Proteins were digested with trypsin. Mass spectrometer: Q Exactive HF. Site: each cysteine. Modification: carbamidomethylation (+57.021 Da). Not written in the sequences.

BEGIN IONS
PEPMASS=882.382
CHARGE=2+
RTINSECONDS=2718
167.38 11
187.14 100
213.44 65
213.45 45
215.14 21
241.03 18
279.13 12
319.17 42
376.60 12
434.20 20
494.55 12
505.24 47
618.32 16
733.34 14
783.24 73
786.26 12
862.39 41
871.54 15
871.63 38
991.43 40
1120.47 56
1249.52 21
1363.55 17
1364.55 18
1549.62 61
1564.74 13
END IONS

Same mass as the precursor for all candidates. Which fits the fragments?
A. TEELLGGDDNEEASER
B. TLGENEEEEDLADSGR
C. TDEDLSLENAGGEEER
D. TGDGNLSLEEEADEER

Candidate B: TLGENEEEEDLADSGR. For the b and y ions, the match counts are 0 for A, 12 for B, 0 for C and 0 for D.

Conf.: 99%
Explained peaks:
mz,ion
187.14,a2
215.14,b2
319.17,y3
434.20,y4
505.24,y5
618.32,y6
733.34,y7
862.39,y8
991.43,y9
1120.47,y10
1249.52,y11
1363.55,y12
1364.55,y12 iso1
1549.62,y14